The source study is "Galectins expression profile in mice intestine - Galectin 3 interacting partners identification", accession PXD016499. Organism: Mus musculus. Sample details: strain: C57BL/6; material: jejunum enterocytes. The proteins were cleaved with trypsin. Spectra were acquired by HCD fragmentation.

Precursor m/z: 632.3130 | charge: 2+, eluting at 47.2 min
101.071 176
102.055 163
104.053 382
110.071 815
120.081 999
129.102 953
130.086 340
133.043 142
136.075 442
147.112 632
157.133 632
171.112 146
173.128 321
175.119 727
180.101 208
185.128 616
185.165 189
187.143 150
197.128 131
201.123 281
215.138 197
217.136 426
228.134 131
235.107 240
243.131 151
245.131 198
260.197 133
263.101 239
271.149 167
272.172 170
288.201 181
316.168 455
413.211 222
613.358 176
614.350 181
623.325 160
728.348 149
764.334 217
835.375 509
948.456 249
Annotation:
y1 +K 147.112
y3 +HE 413.211
y6 +MGY 764.334
y7 +A 835.375
y8 +L 948.456
b2 +AL 185.128
b3 +M 316.168
y1-H2O 129.102
y1-NH3 130.086
a2 157.133
internal LM-CO 217.136
internal LM 245.131
immonium E 102.055
immonium M 104.053
immonium H 110.071
immonium Y 136.075
Candidates:
* ALMLAMGYHEK (99%)
Chemical formula: C56H90N14O15S2
Calculated mass: 1262.6152 Da
Precursor mass error: -2.9 ppm
Matched intensity: 56%
Backbone bonds with an ion: 6 of 10
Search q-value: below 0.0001
Protein match: NEDD8 ultimate buster 1 (Nub1, P54729)
Location: 232-242
Taxon: Mus musculus
Neutral mass: 1262.611 Da
Order taken from the database: A1-L2, M6-Y8, H9-E10